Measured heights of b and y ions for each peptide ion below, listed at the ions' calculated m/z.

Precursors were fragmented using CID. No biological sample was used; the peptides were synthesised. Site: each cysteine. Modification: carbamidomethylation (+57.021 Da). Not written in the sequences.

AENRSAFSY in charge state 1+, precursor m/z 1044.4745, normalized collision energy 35
* 471.231;7 b4
* 558.263;3 b5
* 629.300;2 b6
* 730.352;3 y6
* 776.369;5 b7
* 844.395;100 y7
* 863.401;9 b8

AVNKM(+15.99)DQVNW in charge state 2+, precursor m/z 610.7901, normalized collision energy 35
* 205.097;14 y1
* 285.156;14 b3
* 319.140;55 y2
* 402.189;3 b7^2
* 413.251;4 b4
* 418.208;18 y3
* 451.724;9 b8^2
* 468.716;2 y7^2
* 508.745;63 b9^2
* 525.737;34 y8^2
* 546.267;9 y4
* 560.286;6 b5
* 575.271;3 y9^2
* 661.294;3 y5
* 675.313;13 b6
* 803.372;38 b7
* 808.329;5 y6
* 902.440;100 b8
* 936.424;7 y7
* 1016.483;43 b9
* 1050.467;14 y8

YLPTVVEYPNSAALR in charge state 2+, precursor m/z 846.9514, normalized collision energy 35
* 430.277;1 y4
* 475.255;1 b4
* 517.309;1 y5
* 560.293;1 y10^2
* 574.324;8 b5
* 609.828;2 y11^2
* 631.352;1 y6
* 660.351;1 y12^2
* 673.392;9 b6
* 708.878;100 y13^2
* 728.405;26 y7
* 765.420;3 y14^2
* 802.435;10 b7
* 891.468;20 y8
* 965.498;10 b8
* 1020.511;17 y9
* 1119.579;31 y10
* 1218.648;2 y11
* 1319.695;2 y12
* 1416.748;3 y13
* 1518.784;1 b14

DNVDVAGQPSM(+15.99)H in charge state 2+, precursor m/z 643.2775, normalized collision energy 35
* 230.077;5 b2
* 329.146;5 b3
* 390.144;2 y3
* 444.173;9 b4
* 487.197;100 y4
* 528.743;7 y10^2
* 543.241;36 b5
* 585.764;4 y11^2
* 614.278;33 b6
* 615.255;20 y5
* 671.299;7 b7
* 672.277;55 y6
* 743.314;52 y7
* 799.358;66 b8
* 842.383;10 y8
* 896.411;2 b9
* 957.409;19 y9
* 1056.478;2 y10
* 1130.478;3 b11

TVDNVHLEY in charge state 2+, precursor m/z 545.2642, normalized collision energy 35
* 182.081;10 y1
* 201.123;15 b2
* 311.124;2 y2
* 316.150;3 b3
* 424.208;2 y3
* 430.193;2 b4
* 445.206;5 y7^2
* 454.727;20 b8^2
* 494.740;3 y8^2
* 529.262;4 b5
* 561.267;11 y4
* 660.335;3 y5
* 666.321;6 b6
* 774.378;6 y6
* 779.405;7 b7
* 889.405;100 y7
* 908.447;28 b8

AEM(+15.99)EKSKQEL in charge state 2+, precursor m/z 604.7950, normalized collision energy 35
* 201.087;7 b2
* 261.145;4 y2
* 348.122;11 b3
* 389.203;14 y3
* 431.237;4 y7^2
* 474.726;21 b8^2
* 477.165;29 b4
* 504.755;93 y8^2
* 517.298;14 y4
* 539.248;100 b9^2
* 569.276;18 y9^2
* 692.292;11 b6
* 732.425;25 y6
* 820.387;39 b7
* 861.468;18 y7
* 948.445;21 b8
* 1008.503;7 y8

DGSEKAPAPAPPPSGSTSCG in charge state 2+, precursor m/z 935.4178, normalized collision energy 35
* 389.130;2 b4
* 517.225;4 b5
* 568.203;1 y6
* 588.262;13 b6
* 685.315;2 b7
* 741.356;5 y16^2
* 752.288;7 y8
* 756.352;35 b8
* 805.878;3 y17^2
* 817.886;3 b18^2
* 849.341;14 y9
* 853.405;2 b9
* 877.904;3 y19^2
* 897.902;9 b19^2
* 924.442;53 b10
* 946.393;100 y10
* 1017.431;2 y11
* 1021.495;5 b11
* 1114.483;45 y12
* 1118.548;2 b12
* 1185.521;2 y13
* 1282.573;24 y14
* 1302.632;3 b14
* 1353.610;9 y15
* 1359.654;2 b15
* 1446.686;2 b16
* 1481.705;2 y16
* 1547.734;2 b17
* 1634.766;2 b18